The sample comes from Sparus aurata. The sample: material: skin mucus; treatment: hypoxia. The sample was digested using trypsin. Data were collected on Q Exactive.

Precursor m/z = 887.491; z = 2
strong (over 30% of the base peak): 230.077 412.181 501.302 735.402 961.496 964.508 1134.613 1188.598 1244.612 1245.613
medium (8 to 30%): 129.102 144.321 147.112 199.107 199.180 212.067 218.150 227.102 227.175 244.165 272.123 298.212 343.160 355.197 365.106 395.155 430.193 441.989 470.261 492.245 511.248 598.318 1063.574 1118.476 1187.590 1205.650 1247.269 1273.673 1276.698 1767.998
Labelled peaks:
147.112,y1
218.150,y2
501.302,y5
964.508,y9
1063.574,y10
1134.613,y11
1205.650,y12
227.175,b2
298.212,b3
1273.673,b13
129.102,y1-H2O
598.318,y6-H2O
199.180,a2
272.123,int(AAE)
343.160,int(AAEA)
355.197,int(PSVA)
Call: LLAAEAAAVGYKDPSVAK
How sure: 0.99
PTMs: none; Source protein: Desmoplakin b (LOC115591463, A0A671W225); Protein positions: 1819-1836; Protein's organism: Sparus aurata; Observed mass: 1772.967 Da